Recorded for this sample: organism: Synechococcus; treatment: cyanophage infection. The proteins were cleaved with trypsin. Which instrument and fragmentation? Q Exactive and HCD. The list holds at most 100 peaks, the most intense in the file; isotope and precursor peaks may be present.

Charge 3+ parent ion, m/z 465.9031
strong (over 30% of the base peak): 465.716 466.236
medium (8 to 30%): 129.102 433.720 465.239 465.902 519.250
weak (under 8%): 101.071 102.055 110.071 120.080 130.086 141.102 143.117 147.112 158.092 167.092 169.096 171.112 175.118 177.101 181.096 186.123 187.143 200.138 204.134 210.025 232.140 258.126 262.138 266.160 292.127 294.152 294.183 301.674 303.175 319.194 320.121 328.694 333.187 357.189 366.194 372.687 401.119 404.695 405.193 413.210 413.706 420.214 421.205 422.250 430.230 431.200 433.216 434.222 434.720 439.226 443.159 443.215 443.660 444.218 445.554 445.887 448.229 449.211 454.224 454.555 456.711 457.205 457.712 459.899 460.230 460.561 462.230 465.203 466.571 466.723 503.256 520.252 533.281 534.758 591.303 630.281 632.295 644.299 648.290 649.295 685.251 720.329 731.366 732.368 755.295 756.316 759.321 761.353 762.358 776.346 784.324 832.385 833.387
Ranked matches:
#1 H[Carbamidomethyl]VKPTQEGETGR (prob. 40%)
#2 [Carbamidomethyl]-HVKPTQEGETGR (prob. 25%)
#3 HVK[Carbamidomethyl]PTQEGETGR (prob. 5%)
Observed mass: 1394.687 Da
Assigned peaks (top candidate):
175.118 → y1
232.140 → y2
333.187 → y3
462.230 → y4
519.250 → y5
648.290 → y6
776.346 → y7
294.152 → b2
422.250 → b3
439.226 → b7(2+)
158.092 → y1-NH3
444.218 → y4-H2O
630.281 → y6-H2O
759.321 → y7-NH3
301.674 → b5-H2O(2+)
366.194 → b6-NH3(2+)
430.230 → b7-H2O(2+)
167.092 → a1
266.160 → a2
459.899 → parent-H2O(3+)
460.230 → parent-NH3(3+)
465.902 → parent(3+)
101.071 → Imm-Q
102.055 → Imm-E
110.071 → Imm-H
460.561 → parent-NH3(3+) iso1
520.252 → y5 iso1
649.295 → y6 iso1